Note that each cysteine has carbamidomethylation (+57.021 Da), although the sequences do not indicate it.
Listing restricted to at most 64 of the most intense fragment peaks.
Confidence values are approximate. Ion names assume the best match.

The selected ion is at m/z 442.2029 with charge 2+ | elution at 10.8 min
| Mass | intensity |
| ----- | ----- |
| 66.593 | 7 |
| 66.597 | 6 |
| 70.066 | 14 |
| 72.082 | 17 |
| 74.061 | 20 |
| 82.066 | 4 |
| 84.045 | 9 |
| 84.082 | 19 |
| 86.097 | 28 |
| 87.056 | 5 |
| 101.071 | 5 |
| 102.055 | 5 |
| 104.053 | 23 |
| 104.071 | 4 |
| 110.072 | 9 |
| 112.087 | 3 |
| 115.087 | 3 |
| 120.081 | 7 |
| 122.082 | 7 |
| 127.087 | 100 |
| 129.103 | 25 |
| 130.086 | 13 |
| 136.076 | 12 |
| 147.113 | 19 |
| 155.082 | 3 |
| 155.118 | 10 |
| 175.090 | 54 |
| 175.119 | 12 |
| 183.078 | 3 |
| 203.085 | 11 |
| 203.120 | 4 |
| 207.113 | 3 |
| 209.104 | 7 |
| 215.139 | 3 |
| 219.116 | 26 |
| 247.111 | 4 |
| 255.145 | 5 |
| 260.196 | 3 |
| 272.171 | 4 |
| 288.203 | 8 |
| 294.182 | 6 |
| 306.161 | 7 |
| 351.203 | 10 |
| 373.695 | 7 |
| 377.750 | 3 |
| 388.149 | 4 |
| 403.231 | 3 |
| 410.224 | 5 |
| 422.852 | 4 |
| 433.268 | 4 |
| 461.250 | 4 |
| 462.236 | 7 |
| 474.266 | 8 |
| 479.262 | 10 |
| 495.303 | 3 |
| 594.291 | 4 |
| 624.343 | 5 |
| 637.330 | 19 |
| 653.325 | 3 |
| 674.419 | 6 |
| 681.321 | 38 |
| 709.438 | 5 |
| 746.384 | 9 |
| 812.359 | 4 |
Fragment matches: y1 +K (147.113), y2 +F (294.182), y3 +G (351.203), y4 +Q (479.262), y5 +D (594.291), y6 +S (681.321), y7 +M (812.359), b2 +AM (203.085), y1-18 (129.103), y1-17 (130.086), y4-18 (461.250), y4-17 (462.236), a2 (175.090), SDQG internal (388.149), Q-17 immonium (84.045), K-17 immonium (84.082), Q immonium (101.071), M immonium (104.053), F immonium (120.081)
Proposed peptide: AMSDQGFK
Estimated confidence: near certain
Modified residues: none
Monoisotopic mass: 882.3906 Da
Backbone bonds with an ion: 7 of 7
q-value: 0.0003
Source protein: Biosynthetic arginine decarboxylase (speA, Q1D8R4)
Residues: 109-116
Organism: Myxococcus xanthus
Order not shown by the fragments: none

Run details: Species: Myxococcus xanthus DK 1622. Sample details: strain: DK1622 derivative. Protease used: trypsin. These spectra were measured on Q Exactive.